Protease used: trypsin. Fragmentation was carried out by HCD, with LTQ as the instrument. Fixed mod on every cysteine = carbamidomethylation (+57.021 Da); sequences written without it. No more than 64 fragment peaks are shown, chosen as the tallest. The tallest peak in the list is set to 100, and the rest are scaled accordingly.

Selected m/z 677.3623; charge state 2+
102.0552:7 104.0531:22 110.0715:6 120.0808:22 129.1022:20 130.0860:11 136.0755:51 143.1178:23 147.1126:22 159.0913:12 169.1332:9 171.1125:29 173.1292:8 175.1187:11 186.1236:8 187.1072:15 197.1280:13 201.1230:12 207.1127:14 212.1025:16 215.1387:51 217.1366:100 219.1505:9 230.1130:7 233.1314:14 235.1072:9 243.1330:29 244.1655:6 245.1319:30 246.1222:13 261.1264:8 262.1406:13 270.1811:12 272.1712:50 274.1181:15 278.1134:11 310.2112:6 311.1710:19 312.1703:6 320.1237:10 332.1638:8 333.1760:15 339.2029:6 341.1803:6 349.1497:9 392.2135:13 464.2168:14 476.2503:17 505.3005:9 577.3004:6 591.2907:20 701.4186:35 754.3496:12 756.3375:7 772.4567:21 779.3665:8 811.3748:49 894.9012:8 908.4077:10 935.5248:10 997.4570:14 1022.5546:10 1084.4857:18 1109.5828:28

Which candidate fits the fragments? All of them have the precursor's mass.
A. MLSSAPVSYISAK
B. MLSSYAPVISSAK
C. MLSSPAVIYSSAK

B, i.e. MLSSYAPVISSAK.

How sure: strong, 90%
Annotated peaks: 104.0531 -> imm M | 129.1022 -> y1-H2O | 130.0860 -> y1-NH3 | 136.0755 -> imm Y | 147.1126 -> y1 | 201.1230 -> y2-NH3 | 217.1366 -> a2 | 245.1319 -> b2 | 310.2112 -> internal-PVI | 332.1638 -> b3 | 392.2135 -> y4 | 505.3005 -> y5 | 701.4186 -> y7 | 772.4567 -> y8 | 935.5248 -> y9 | 1022.5546 -> y10 | 1109.5828 -> y11